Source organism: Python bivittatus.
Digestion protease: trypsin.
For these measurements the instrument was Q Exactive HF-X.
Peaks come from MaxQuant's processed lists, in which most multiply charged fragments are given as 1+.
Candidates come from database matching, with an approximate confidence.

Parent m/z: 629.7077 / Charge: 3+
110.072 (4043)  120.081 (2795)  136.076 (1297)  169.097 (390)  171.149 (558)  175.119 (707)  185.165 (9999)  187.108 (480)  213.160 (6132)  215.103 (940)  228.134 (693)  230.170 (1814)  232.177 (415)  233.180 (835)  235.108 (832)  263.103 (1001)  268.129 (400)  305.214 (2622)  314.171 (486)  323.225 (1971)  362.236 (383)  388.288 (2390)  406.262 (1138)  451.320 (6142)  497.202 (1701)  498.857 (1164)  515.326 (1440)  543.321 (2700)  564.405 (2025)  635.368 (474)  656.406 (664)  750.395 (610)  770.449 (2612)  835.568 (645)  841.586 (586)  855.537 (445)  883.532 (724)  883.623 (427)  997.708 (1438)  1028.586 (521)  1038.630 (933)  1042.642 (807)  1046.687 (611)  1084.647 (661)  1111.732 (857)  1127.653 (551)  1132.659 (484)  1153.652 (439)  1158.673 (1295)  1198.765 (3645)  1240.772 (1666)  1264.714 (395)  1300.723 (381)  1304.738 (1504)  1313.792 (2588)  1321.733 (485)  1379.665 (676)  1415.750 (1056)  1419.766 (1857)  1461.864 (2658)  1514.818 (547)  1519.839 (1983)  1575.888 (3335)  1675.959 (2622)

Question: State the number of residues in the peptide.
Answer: 11 residues long.

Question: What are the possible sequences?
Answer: LVVDFDSDK[TMTpro]LK[TMTpro]
Probability: 0.99
Lower-ranked matches: none

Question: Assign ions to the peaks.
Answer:
imm. F 120.081
a2 185.165
internal VD-CO 187.108
b2 213.160
internal VD 215.103
internal DF-CO 235.108
internal DF 263.103
tag ion 305.214
internal VVD 314.171
y1 451.320
y3++ 498.857
y2 564.405
internal SDK[TMTpro] 635.368
internal DSDK[TMTpro] 750.395
y4 1111.732
y5 1198.765
y6 1313.792
b10-NH3 1419.766
y8 1575.888